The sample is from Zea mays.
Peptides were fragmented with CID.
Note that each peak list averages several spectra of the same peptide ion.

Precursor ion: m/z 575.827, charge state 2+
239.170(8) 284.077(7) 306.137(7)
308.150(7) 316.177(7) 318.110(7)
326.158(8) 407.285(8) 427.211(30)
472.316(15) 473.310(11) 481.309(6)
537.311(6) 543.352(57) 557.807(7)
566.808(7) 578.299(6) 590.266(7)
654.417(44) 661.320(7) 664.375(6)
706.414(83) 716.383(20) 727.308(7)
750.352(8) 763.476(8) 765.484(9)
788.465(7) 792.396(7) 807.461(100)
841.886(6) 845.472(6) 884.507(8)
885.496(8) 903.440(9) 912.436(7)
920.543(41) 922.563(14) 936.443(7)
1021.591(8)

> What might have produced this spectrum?
ETLTYAALLR - secure

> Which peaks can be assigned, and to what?
ion	m/z
y_7	807.46
y_6	706.41
y_5	543.35
y_8	920.54
b_4-H2O	427.21
y_4	472.32
b_7	750.35
y_9	1021.59
internal TLT	316.18
internal YAA	306.14
precursor-H2O^2+	566.81

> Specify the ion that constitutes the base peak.
Assignment for m/z 807.461: y_7, i.e. the last 7 residues (TYAALLR), charge 1+.

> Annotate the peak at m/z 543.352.
That's y_5 at m/z 543.352, in other words the last 5 residues (AALLR), charge 1+.

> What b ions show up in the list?
b7.